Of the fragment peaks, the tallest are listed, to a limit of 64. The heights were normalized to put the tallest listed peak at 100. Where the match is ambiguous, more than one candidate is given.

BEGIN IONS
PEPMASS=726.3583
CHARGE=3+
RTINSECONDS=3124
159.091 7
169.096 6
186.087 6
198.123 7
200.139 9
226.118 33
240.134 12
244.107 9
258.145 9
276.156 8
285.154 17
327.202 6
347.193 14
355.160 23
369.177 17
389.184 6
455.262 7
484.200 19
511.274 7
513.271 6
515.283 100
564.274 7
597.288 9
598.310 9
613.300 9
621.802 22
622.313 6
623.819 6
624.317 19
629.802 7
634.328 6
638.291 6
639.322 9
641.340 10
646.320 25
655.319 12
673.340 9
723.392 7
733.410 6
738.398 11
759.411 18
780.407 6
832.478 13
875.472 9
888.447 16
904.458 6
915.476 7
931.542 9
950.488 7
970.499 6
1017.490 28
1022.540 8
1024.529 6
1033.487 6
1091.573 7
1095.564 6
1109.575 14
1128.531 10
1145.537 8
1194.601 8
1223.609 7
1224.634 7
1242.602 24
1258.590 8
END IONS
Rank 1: unidentified

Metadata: The study covers Anaerostipes caccae and Pseudoramibacter alactolyticus. Mid-exponential cell pellets lysed by bead beating in deoxycholate/B-PER, TCA precipitation, reduction/alkylation, trypsin digestion, C18 tip cleanup; label-free nanoLC-MS/MS on Q Exactive, C18, positive mode, Top10 DDA. Sample conditions: material: cells; time: mid-exponential phase. Proteolysis: trypsin. MS instrument: Q Exactive | fragmentation: HCD.